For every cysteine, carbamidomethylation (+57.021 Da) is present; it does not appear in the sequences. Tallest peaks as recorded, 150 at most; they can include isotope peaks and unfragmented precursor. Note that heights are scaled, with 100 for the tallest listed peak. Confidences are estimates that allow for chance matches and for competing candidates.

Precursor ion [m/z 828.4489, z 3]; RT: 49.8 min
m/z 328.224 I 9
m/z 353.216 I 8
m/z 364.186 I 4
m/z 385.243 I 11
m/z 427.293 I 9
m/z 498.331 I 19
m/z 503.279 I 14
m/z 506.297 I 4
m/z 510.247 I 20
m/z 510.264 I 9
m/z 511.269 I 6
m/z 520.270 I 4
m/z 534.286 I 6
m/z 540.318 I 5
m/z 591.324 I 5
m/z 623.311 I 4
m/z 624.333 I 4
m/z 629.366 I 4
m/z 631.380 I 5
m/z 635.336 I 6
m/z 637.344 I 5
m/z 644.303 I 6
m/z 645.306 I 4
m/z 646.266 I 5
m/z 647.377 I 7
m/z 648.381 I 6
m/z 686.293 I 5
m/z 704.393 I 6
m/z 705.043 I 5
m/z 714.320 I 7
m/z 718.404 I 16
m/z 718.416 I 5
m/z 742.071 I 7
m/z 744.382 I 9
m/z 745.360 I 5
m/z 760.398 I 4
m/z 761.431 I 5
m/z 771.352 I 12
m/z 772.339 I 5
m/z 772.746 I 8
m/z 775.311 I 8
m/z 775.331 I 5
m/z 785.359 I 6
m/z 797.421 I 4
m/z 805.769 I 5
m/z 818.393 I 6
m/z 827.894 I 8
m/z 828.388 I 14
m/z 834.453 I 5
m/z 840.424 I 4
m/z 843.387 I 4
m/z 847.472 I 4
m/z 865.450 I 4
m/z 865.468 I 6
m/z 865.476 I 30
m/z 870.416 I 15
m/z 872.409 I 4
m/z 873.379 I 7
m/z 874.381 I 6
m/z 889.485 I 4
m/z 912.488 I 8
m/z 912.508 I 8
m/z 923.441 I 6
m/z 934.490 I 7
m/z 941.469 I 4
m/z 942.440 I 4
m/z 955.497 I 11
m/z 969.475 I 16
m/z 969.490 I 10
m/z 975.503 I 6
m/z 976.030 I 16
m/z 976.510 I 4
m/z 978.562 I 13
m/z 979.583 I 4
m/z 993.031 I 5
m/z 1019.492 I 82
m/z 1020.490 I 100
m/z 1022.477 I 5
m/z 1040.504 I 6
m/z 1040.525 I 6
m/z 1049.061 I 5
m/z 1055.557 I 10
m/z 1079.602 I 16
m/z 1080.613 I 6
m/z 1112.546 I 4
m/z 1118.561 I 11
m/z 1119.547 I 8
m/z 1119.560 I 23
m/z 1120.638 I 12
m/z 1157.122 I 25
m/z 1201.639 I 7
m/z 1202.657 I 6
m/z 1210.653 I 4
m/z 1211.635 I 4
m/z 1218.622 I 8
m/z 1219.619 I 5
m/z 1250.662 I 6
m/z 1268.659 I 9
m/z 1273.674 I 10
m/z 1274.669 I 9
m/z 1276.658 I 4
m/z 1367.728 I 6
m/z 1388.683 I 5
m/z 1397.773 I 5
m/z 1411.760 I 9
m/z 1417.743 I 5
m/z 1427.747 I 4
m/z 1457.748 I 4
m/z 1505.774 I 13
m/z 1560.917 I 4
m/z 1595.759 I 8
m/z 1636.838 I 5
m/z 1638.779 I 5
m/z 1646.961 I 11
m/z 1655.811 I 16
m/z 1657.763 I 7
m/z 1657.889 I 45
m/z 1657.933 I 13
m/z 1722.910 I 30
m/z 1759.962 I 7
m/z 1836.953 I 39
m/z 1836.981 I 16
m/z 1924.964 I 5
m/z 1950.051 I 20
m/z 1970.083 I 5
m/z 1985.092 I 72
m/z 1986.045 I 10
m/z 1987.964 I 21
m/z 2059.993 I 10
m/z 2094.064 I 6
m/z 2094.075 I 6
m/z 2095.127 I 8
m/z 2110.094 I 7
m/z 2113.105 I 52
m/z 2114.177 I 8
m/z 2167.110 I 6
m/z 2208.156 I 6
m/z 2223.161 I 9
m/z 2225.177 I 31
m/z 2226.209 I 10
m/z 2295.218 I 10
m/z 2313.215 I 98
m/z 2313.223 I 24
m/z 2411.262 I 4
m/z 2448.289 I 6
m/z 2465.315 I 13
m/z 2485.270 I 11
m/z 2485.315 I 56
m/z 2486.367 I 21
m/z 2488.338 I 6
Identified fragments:
mz,ion
353.216,b4-H2O
364.186,int. SIY
503.279,y4
506.297,a5
534.286,b5
540.318,y9^2
629.366,b6-H2O
631.380,y5
637.344,b12^2
644.303,int. PTKDAM
645.306,int. PTKDAM M+1
647.377,b6
648.381,b6 M+1
718.404,y6
744.382,b7-NH3
761.431,b7
847.472,y7-H2O
865.476,y7
975.503,y17^2
978.562,y8
1055.557,b19^2
1079.602,y9
1080.613,y9 M+1
1157.122,y20^2
1202.657,b11
1210.653,y10
1273.674,b12
1274.669,b12 M+1
1505.774,b14
1722.910,y15
1836.953,y16
1950.051,y17
2095.127,y18-H2O
2110.094,b19
2113.105,y18
2208.156,y19-H2O
2226.209,y19
2295.218,y20-H2O
2313.215,y20
Peptide: AVSIYLNPTKDAMTIFSKQ[+0.9840]NLK [0.75] / AVSIYLNPTKDAMTIFSKQN[+0.9840]LK [0.20]

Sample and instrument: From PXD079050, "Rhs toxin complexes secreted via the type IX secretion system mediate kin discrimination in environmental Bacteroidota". Species of origin: Chryseobacterium nematophagum. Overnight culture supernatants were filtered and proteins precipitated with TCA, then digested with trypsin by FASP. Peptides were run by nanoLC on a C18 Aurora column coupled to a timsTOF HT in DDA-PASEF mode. Proteins were subjected to digestion with trypsin. Spectra were acquired on timsTOF HT.